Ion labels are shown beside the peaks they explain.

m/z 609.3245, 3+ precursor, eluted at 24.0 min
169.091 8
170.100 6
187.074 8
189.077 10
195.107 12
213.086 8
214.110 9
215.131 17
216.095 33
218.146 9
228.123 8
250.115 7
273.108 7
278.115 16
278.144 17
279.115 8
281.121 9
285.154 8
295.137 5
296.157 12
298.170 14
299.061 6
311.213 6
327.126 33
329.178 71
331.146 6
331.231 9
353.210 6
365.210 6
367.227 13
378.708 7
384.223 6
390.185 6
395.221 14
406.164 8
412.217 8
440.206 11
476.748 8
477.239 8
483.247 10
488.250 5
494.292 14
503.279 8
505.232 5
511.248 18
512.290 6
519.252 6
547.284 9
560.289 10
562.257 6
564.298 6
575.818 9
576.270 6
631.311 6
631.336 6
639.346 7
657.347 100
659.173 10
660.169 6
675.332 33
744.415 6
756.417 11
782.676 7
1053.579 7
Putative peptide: unidentified
Precursor neutral mass: 1824.952 Da

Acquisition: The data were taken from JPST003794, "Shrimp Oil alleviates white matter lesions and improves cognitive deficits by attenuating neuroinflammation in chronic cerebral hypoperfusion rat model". Rat brain tissue protein extraction and tryptic digestion for shotgun LC-MS/MS proteomics. Recorded for this sample: organism: Rattus norvegicus; material: brain; group: P. The enzyme used for digestion was trypsin.